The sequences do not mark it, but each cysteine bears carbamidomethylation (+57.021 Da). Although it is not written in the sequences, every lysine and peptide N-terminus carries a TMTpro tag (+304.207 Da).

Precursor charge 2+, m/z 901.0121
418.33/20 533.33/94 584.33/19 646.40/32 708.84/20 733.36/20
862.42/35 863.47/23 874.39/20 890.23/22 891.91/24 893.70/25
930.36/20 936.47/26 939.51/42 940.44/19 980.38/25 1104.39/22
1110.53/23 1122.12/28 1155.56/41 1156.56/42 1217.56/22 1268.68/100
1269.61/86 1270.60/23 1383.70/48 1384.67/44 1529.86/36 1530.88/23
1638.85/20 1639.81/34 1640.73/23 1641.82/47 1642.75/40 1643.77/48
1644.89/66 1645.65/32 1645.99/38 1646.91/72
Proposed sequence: LDLSENQIQAIPR (confidence 99%)
Modifications: only the fixed ones; Monoisotopic mass: 1800.0066 Da; Precursor error: +1.7 ppm; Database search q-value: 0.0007; From protein: Slit homolog 2 protein (SLIT2, F7H9D1); Location: 132-144; Protein's organism: Macaca mulatta; Measured neutral mass: 1800.010 Da
Fragment assignments: 584.33 y5; 939.51 y8; 1155.56 y10; 1268.68 y11; 1383.70 y12; 418.33 b1; 533.33 b2; 646.40 b3; 733.36 b4; 862.42 b5; 1217.56 b8; 1529.86 b11; 891.91 prec-H2O^2; 863.47 b5 iso1; 940.44 y8 iso1; 1269.61 y11 iso1; 1384.67 y12 iso1; 1530.88 b11 iso1

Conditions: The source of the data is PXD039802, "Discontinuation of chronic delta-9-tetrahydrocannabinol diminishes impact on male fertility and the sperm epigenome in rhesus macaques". The biological source of the sample is Macaca mulatta. The proteins underwent trypsin digestion. Instrument | Orbitrap Fusion. The fragment scans are low resolution (about ±0.5 m/z).